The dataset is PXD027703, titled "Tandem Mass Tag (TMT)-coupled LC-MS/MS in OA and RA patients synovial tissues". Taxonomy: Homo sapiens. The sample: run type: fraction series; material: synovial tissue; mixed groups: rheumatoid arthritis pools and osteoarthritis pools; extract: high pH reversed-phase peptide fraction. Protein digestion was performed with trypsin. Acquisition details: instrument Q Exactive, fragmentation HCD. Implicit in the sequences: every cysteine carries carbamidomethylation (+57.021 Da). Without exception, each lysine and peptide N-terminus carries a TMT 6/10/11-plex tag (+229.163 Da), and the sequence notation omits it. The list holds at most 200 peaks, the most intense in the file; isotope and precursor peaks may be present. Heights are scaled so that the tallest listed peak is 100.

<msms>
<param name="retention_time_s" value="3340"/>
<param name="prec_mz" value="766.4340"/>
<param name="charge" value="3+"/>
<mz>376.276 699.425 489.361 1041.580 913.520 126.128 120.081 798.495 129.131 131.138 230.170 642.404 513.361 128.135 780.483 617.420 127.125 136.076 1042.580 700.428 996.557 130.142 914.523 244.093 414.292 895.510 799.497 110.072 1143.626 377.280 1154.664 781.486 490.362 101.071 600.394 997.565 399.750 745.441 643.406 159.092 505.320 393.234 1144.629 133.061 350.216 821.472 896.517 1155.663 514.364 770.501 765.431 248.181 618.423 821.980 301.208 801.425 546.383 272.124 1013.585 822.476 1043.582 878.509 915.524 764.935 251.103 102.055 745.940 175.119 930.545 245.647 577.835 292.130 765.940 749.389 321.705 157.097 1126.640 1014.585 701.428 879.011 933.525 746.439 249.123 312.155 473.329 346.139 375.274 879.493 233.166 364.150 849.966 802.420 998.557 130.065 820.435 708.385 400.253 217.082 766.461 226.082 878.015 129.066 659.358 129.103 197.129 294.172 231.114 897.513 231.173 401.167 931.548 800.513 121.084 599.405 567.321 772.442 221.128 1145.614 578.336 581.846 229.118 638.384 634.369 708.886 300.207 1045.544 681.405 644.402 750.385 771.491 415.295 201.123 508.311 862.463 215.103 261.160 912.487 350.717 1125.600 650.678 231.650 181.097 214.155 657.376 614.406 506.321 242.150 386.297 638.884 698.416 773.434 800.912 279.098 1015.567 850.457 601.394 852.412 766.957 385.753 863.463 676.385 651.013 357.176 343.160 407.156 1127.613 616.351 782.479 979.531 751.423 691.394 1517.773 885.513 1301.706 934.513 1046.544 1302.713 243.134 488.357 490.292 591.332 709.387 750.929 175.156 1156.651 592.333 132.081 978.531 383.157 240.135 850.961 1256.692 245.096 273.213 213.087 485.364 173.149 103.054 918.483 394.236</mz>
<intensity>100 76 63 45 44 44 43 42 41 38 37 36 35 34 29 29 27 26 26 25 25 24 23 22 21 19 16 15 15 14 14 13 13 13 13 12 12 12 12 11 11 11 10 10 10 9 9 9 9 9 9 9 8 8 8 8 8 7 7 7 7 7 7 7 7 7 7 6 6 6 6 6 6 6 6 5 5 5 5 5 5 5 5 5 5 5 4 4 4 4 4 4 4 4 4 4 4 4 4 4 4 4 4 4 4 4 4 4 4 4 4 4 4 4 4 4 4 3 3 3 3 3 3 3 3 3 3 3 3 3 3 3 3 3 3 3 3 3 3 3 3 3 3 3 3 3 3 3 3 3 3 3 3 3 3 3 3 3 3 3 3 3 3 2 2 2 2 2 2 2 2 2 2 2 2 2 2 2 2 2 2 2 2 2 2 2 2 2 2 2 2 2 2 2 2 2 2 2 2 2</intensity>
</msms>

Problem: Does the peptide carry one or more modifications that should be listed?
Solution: No, none.

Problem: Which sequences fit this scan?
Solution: ALVEGVDQLFTDYQIK (prob. 99%)

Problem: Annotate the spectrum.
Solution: 376.276 y1, 489.361 y2, 617.420 y3, 780.483 y4, 895.510 y5, 996.557 y6, 1143.626 y7, 301.208 b1, 414.292 b2, 513.361 b3, 642.404 b4, 699.425 b5, 798.495 b6, 913.520 b7, 1041.580 b8, 1154.664 b9, 599.405 y3-H2O, 600.394 y3-NH3, 979.531 y6-NH3, 273.213 a1, 386.297 a2, 485.364 a3, 614.406 a4, 770.501 a6, 1013.585 a8, 129.103 internal GV-CO, 157.097 internal GV, 201.123 internal VE-CO, 214.155 internal QL-CO, 215.103 internal VD, 217.082 internal TD, 221.128 internal FT-CO, 229.118 internal VE, 231.114 internal FT-H2O, 233.166 internal LF-CO, 242.150 internal QL, 244.093 internal DQ, 249.123 internal FT, 251.103 internal DY-CO, 261.160 internal LF, 272.124 internal GVD, 279.098 internal DY, 292.130 internal YQ, 343.160 internal VDQ, 346.139 internal FTD-H2O, 357.176 internal DQL, 364.150 internal FTD, 401.167 internal EGVD, 407.156 internal DYQ, 101.071 imm. Q, 102.055 imm. E, 120.081 imm. F, 136.076 imm. Y, 230.170 tag ion, 126.128 reporter, 127.125 reporter, 128.135 reporter, 129.131 reporter, 130.142 reporter, 131.138 reporter, 121.084 imm. F M+1, 231.173 tag ion M+1, 245.096 internal DQ M+1, 377.280 y1 M+1, 415.295 b2 M+1, 490.362 y2 M+1, 514.364 b3 M+1, 601.394 y3-NH3 M+1, 618.423 y3 M+1, 643.406 b4 M+1, 700.428 b5 M+1, 701.428 b5 M+2, 781.486 y4 M+1, 799.497 b6 M+1, 896.517 y5 M+1, 897.513 y5 M+2, 914.523 b7 M+1, 915.524 b7 M+2, 997.565 y6 M+1, 1014.585 a8 M+1, 1042.580 b8 M+1, 1043.582 b8 M+2, 1144.629 y7 M+1, 1155.663 b9 M+1